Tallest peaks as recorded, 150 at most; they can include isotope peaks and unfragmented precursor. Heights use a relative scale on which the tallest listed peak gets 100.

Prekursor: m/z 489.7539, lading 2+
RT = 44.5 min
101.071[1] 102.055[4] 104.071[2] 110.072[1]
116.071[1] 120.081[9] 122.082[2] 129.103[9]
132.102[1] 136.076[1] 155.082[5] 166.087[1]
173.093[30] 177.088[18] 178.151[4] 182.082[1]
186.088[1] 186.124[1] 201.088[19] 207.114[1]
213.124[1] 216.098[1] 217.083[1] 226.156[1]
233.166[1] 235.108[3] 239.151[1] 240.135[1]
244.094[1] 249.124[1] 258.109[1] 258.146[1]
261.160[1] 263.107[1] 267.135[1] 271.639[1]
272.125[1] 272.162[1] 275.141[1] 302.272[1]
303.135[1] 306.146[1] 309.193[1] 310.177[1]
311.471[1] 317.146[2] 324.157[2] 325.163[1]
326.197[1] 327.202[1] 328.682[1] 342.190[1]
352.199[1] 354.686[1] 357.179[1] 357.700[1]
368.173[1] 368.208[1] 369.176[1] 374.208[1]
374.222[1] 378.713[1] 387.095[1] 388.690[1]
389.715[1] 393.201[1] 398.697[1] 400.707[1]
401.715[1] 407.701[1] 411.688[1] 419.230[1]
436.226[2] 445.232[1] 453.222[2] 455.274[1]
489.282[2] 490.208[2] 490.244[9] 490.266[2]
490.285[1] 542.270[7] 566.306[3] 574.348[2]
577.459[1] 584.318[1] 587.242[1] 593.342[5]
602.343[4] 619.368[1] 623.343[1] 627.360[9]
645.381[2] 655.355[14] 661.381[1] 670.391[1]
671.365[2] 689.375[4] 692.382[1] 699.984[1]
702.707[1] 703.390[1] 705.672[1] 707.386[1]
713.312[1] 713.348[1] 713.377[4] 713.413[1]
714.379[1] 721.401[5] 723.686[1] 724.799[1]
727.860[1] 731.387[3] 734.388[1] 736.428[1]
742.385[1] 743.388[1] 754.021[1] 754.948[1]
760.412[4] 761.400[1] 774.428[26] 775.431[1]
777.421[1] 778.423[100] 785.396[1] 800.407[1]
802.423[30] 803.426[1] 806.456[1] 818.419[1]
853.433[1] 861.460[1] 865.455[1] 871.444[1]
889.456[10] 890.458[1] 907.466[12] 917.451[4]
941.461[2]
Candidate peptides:
  AEGQRLFSA [high, 99%]
PTMs: none
Formula: C42H67N13O14
Theoretical neutral mass: 977.4930 Da
Precursor mass error: +0.2 ppm
Bonds covered: 8 of 8
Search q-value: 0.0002
From protein: U3 small nucleolar RNA-associated protein 4 homolog (UTP4, Q969X6)
Protein's organism: Homo sapiens
Observed mass: 977.493 Da
Labelled peaks: y2 (177.09) | y3 (324.16) | y5 (593.34) | y6 (721.40) | y7 (778.42) | y7^2+ (389.72) | y8 (907.47) | b2 (201.09) | b3 (258.11) | b5 (542.27) | b5^2+ (271.64) | b6 (655.36) | b7 (802.42) | b7^2+ (401.72) | b8 (889.46) | b8^2+ (445.23) | y3-H2O (306.15) | y4-H2O (419.23) | y6-H2O (703.39) | y6-H2O^2+ (352.20) | y7-H2O (760.41) | y7-NH3 (761.40) | b7-NH3 (785.40) | b7-NH3^2+ (393.20) | b8-H2O (871.44) | b8-H2O^2+ (436.23) | a2 (173.09) | a6 (627.36) | a7 (774.43) | a8 (861.46) | internal-GQ (186.09) | internal-FS-CO (207.11) | internal-LF-CO (233.17) | internal-FS (235.11) | internal-LF (261.16) | internal-GQR (342.19) | internal-GQRL (455.27) | immonium Q (101.07) | immonium E (102.06) | immonium F (120.08) | y3 isotope (325.16) | a7 isotope (775.43) | b7 isotope (803.43) | b8 isotope (890.46)

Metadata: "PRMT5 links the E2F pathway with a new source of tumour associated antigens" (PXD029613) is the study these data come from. The origin of the sample is Homo sapiens. Undigested sample; no protease applied. MS instrument: Orbitrap Fusion Lumos.